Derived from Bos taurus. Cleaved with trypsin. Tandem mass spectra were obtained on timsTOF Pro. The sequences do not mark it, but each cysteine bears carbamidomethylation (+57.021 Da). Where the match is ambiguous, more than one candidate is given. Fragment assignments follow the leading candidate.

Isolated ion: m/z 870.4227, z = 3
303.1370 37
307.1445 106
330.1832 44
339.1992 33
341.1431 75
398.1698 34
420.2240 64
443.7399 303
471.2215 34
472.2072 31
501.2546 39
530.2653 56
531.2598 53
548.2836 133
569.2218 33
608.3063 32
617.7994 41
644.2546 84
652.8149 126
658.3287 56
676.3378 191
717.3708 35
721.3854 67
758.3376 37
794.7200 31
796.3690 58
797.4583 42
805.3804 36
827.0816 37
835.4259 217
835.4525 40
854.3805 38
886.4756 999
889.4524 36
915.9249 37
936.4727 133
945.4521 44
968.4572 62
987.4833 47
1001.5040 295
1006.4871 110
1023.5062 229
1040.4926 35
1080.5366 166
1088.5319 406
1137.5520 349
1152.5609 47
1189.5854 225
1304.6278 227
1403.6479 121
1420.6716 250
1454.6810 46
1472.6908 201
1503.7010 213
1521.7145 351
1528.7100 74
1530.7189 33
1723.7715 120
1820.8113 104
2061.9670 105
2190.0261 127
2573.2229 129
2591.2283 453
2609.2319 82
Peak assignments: 307.1445 (y2), 339.1992 (PLQ internal), 341.1431 (GPAD internal), 420.2240 (y3), 443.7399 (y7++), 501.2546 (y8++), 531.2598 (y4-NH3), 548.2836 (y4), 608.3063 (b5), 617.7994 (b12++), 652.8149 (y11++), 676.3378 (y5), 721.3854 (b6), 796.3690 (b16-NH3++), 835.4259 (b7), 886.4756 (y7), 936.4727 (b8), 1001.5040 (y8), 1006.4871 (b9-NH3), 1023.5062 (b9), 1080.5366 (b10), 1088.5319 (y9), 1137.5520 (b11), 1189.5854 (y10), 1304.6278 (y11), 1403.6479 (b14-NH3), 1420.6716 (b14), 1454.6810 (y13-H2O), 1472.6908 (y13), 1503.7010 (b15-H2O), 1521.7145 (b15), 1723.7715 (b17), 1820.8113 (b18), 2061.9670 (b20), 2190.0261 (b21), 2609.2319 (precursor)
Peptide call: DIIEHLNTSGGPADTSDPLQQICK - 99%
Formula: C109H177N31O41S | Calculated monoisotopic mass: 2608.2439 Da | Matched intensity: 79% | From protein: Nuclear pore glycoprotein p62 (NUP62, A0A3Q1M9H9) | Residues: 451-474 | Stretches of unproven order: D1-H5, C23-K24